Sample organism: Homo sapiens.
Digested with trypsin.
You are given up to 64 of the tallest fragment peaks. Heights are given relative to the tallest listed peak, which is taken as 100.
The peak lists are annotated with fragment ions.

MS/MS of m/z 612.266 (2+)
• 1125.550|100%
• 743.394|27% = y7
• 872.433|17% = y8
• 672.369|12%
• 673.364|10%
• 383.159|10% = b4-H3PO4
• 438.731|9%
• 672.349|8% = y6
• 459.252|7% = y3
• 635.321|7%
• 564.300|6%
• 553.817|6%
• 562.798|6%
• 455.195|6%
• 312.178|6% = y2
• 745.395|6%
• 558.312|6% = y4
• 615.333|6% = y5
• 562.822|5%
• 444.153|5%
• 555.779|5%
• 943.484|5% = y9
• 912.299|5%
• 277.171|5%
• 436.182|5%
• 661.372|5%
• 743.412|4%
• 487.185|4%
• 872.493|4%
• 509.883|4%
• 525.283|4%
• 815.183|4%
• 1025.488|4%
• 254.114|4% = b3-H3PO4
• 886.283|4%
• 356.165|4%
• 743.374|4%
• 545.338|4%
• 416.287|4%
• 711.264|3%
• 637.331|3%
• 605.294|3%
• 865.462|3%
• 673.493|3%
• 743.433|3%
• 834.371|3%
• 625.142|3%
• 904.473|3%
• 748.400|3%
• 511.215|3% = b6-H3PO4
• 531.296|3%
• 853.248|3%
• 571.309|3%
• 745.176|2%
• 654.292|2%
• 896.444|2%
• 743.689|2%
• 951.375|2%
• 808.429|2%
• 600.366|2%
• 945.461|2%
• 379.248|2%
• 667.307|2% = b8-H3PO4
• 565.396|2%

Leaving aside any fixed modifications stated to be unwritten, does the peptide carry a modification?
Yes. The peptide carries the following: acetylation on the N-terminus and phosphorylation on S1.

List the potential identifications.
[Acetyl]-S[Phospho]AAEAGGVFHR [99%]

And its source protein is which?
Serine/threonine-protein phosphatase CPPED1 (CPPED1, Q9BRF8), residues 2 to 12.

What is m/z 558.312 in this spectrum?
It is y4 at m/z 558.312: the last 4 residues (VFHR), charge 1+.

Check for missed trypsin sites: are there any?
It has none.